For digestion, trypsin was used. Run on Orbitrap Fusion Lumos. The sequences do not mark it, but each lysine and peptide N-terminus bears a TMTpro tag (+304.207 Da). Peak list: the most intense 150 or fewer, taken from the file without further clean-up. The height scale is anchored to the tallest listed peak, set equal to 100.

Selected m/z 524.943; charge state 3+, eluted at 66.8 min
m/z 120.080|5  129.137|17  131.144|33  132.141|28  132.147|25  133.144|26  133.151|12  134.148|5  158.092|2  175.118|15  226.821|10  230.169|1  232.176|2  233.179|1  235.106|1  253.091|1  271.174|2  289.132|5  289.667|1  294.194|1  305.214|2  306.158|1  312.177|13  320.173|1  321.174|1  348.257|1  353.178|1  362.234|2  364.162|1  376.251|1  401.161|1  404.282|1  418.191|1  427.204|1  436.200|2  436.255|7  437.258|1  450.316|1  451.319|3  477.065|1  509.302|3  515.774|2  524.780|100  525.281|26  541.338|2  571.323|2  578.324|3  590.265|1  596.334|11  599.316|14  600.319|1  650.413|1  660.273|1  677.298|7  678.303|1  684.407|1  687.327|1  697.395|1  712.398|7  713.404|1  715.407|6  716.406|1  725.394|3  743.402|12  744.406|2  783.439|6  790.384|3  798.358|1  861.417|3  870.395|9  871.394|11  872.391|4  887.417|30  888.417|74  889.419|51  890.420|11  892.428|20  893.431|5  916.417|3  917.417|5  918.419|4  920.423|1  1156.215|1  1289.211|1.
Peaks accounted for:
reporter ion: 129.137
reporter ion: 131.144
reporter ion: 132.141
reporter ion: 132.147
reporter ion: 133.144
reporter ion: 133.151
reporter ion: 134.148
y1-NH3: 158.092
y1: 175.118
intact tag: 305.214
y2: 312.177
y3: 427.204
b1: 436.255
b1 isotope: 437.258
a2: 571.323
y4: 590.265
b2: 599.316
b2 isotope: 600.319
y5-NH3: 660.273
y5: 677.298
y5 isotope: 678.303
a3: 684.407
b3: 712.398
b3 isotope: 713.404
b4: 783.439
y6: 790.384
y7: 861.417
Sequences that fit:
1. MYLALSYDHR	99%
Chemical formula: C65[13C]7H110N16[15N]2O19S; Calculated mass: 1571.8091 Da; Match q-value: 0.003; Neutral mass: 1571.807 Da; Peptide ends: one end was not made by the enzyme; Order taken from the database: none